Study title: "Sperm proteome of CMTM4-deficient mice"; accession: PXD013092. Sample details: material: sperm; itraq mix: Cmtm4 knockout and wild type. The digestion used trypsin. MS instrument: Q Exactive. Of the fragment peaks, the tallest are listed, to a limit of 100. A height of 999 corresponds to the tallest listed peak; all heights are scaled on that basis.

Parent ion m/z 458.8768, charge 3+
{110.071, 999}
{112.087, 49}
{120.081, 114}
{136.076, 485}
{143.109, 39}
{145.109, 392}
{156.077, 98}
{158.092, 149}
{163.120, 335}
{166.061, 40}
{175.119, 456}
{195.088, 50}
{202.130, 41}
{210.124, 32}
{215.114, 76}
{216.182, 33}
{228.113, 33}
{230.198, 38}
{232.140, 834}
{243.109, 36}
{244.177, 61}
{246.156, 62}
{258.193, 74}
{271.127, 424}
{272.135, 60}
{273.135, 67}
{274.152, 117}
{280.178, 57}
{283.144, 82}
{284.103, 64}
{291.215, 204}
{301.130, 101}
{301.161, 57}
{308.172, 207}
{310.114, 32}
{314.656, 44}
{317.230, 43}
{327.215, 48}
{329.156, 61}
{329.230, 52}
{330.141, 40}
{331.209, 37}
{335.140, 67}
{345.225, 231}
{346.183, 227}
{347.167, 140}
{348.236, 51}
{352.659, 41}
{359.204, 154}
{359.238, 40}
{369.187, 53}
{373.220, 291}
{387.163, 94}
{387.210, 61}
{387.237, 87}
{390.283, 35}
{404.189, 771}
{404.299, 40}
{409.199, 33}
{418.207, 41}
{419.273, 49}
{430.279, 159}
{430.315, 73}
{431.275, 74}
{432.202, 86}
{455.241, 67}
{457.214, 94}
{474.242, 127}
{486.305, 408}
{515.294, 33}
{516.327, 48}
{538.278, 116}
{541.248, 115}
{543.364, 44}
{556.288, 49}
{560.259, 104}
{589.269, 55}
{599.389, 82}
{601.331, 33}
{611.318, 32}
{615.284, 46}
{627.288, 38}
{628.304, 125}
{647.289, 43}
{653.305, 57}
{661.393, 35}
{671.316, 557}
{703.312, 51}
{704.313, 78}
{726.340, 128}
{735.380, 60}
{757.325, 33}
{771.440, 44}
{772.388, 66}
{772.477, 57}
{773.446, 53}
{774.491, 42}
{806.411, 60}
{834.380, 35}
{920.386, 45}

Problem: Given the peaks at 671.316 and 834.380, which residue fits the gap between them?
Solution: A difference of 163.064 is observed; it matches tyrosine (Y), residue mass 163.063.

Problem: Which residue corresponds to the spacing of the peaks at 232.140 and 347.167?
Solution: Observed 115.027, residue mass 115.027, matched to asparagine (N) with deamidation.

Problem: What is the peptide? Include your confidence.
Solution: (+144.10)-YFTDYHGN(+0.98)GR, 0.99

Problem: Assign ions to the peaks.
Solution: 110.071 = immonium H; 112.087 = immonium R-NH3; 120.081 = immonium F; 136.076 = immonium Y; 145.109 = tag ion; 158.092 = y(1)-NH3; 175.119 = y(1); 195.088 = int HG; 215.114 = y(2)-NH3; 232.140 = y(2); 271.127 = y(5)^2+; 273.135 = int YH-CO; 280.178 = a(1); 301.130 = int YH; 308.172 = b(1); 310.114 = int HGN(+0.98); 329.156 = y(3)-H2O; 330.141 = y(3)-NH3; 347.167 = y(3); 352.659 = y(6)^2+; 387.163 = y(4)-NH3; 404.189 = y(4); 455.241 = b(2); 538.278 = b(3)-H2O; 541.248 = y(5); 556.288 = b(3); 653.305 = b(4)-H2O; 671.316 = b(4); 704.313 = y(6); 834.380 = b(5); 920.386 = y(8)

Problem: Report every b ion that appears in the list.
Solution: b1, b2, b3, b4 and b5.

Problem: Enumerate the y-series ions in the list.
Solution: y1, y2, y3, y4, y5, y6 and y8.

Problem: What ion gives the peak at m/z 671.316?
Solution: That peak, m/z 671.316, is b(4): the first 4 residues (YFTD), charge 1+.

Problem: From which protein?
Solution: Calcium-activated chloride channel regulator 3A-1 (Clca3a1, Q9QX15), residues 666 to 675; the same sequence is also encoded elsewhere (other genes: 1).